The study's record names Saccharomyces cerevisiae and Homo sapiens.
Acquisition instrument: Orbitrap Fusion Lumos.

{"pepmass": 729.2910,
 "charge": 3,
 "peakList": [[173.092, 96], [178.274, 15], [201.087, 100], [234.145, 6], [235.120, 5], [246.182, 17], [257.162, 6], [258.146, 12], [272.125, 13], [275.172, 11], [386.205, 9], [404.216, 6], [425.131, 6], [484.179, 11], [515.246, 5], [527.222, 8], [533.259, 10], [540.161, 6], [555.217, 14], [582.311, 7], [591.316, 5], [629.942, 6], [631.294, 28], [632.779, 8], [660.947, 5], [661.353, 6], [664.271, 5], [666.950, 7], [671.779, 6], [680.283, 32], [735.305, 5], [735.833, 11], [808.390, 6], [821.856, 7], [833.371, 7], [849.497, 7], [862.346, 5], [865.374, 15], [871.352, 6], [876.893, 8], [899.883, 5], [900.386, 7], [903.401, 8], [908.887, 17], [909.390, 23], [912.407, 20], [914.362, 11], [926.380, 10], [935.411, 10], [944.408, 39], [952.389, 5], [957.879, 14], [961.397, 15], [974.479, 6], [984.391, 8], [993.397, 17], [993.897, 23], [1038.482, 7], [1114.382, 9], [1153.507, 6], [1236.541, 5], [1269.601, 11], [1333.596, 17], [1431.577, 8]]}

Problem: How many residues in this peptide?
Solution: 19 amino acid residues.

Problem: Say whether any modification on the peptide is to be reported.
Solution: Yes; phosphorylation on T10 and oxidation on M14.

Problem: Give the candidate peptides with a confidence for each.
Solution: AEASSGDHPT[Phospho]DTEM[Oxidation]KEEQK (0.98)

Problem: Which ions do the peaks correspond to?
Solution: 173.092 a2 | 201.087 b2 | 235.120 internal-HP | 257.162 y2-H2O | 258.146 y2-NH3 | 272.125 b3 | 275.172 y2 | 386.205 y3-H2O | 404.216 y3 | 515.246 y4-H2O | 533.259 y4 | 661.353 y5 | 735.833 y12-H3PO4 2+ | 808.390 y6 | 821.856 y14-H3PO4 2+ | 865.374 y15-H3PO4 2+ | 908.887 y16-H3PO4 2+ | 909.390 y16-H3PO4 2+ 13C | 914.362 y15 2+ | 944.408 y17-H3PO4 2+ | 957.879 y16 2+ | 961.397 y17-CH4SO 2+ | 974.479 y8-CH4SO | 984.391 y17-H2O 2+ | 993.397 y17 2+ | 993.897 y17 2+ 13C | 1038.482 y8 | 1153.507 y9 | 1236.541 y10-H3PO4 | 1333.596 y11-H3PO4 | 1431.577 y11